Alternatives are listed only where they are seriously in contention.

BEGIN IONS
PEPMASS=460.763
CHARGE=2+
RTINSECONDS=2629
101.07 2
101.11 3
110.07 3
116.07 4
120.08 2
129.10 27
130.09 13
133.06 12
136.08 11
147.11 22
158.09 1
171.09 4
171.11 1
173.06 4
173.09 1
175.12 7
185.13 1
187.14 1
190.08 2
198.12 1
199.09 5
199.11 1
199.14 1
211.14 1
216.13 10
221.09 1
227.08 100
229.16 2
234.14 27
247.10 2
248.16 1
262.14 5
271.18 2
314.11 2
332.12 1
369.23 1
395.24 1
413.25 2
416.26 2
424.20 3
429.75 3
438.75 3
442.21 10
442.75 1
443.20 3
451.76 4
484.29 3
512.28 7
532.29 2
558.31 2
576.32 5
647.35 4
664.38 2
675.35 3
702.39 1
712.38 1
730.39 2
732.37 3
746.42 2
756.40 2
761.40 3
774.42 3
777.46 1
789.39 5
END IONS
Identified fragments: {"y1 +K": 147.11, "y2 +T": 248.16, "y5 +RYP": 664.38, "y6 +L": 777.46, "b3 +(+42.01)-TLR": 413.25, "b4 +Y": 576.32, "b6 +PT": 774.42, "y1-H2O": 129.10, "y1-NH3": 130.09, "y5-NH3": 647.35, "b3-H2O": 395.24, "b4-H2O": 558.31, "b6-H2O": 756.40, "a1": 116.07, "a2": 229.16, "a6": 746.42, "precursor-H2O²⁺": 451.76, "imm(K)": 101.11, "imm(Y)": 136.08}
Candidate sequences:
1. (+42.01)-TLRYPTK (85%)
Elemental formula: C42H69N11O12
Calculated monoisotopic mass: 919.5127 Da
Measured neutral mass: 919.511 Da
Residues the ladder does not order: none

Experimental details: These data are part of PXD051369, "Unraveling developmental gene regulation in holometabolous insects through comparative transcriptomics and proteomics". Organism(s): Bombyx mori. Recorded for this sample: material: whole animal; time: egg, freshly laid (white); stage: egg. The protein sample was treated with trypsin for digestion. Fragmentation was carried out by HCD, with Orbitrap Exploris 480 as the instrument.